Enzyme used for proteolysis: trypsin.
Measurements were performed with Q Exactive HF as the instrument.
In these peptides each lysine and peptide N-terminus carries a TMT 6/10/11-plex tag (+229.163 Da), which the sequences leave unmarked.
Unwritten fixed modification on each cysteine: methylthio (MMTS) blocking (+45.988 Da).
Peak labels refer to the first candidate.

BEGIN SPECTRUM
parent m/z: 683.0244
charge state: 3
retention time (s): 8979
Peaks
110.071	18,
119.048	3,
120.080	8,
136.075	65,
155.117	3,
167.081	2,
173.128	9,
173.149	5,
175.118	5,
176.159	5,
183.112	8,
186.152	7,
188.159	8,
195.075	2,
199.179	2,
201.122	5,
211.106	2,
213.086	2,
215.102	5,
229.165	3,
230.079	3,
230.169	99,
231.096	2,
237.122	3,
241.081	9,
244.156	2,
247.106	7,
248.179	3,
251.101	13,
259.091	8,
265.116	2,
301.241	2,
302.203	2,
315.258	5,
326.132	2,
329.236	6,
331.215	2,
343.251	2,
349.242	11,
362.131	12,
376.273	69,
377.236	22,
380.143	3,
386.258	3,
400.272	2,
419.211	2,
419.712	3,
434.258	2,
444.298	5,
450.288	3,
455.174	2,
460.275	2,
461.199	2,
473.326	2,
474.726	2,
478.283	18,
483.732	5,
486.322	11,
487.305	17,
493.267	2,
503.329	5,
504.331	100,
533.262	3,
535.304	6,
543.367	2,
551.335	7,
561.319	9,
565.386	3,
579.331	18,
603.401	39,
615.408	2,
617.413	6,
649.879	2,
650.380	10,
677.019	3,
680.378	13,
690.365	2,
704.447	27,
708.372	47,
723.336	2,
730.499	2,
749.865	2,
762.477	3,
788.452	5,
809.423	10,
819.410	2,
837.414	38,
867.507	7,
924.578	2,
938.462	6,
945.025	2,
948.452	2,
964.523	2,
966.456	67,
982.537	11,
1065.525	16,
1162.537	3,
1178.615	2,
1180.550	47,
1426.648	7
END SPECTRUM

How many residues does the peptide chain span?
It contains 13 residues.

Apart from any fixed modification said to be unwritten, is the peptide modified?
No, there is none to report.

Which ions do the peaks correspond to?
imm. F at 120.080; imm. Y at 136.075; internal TV-CO at 173.128; internal TV-H2O at 183.112; internal TV at 201.122; internal TE-H2O at 213.086; internal VD at 215.102; cleaved tag at 230.169; internal TE at 231.096; internal YT-CO at 237.122; internal EE-H2O at 241.081; y2-NH3++ at 244.156; internal YT-H2O at 247.106; internal EE at 259.091; internal YT at 265.116; y3++ at 302.203; a1 at 349.242; internal DYT-H2O at 362.131; y1 at 376.273; b1 at 377.236; internal DYT at 380.143; y5++ at 434.258; a2 at 450.288; b2-H2O at 460.275; b2 at 478.283; y2-H2O at 486.322; y2-NH3 at 487.305; y2 at 504.331; a3 at 551.335; b3-H2O at 561.319; b3 at 579.331; y3 at 603.401; p-H2O+++ at 677.019; a4 at 680.378; b4-H2O at 690.365; y4 at 704.447; b4 at 708.372; a5 at 809.423; b5-H2O at 819.410; b5 at 837.414; y5 at 867.507; a6 at 938.462; b6-H2O at 948.452; y6-H2O at 964.523; b6 at 966.456; y6 at 982.537; b7 at 1065.525; b8-H2O at 1162.537; b8 at 1180.550; b10-H2O at 1426.648

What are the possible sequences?
  FTTEEEVDYTVQK (99%)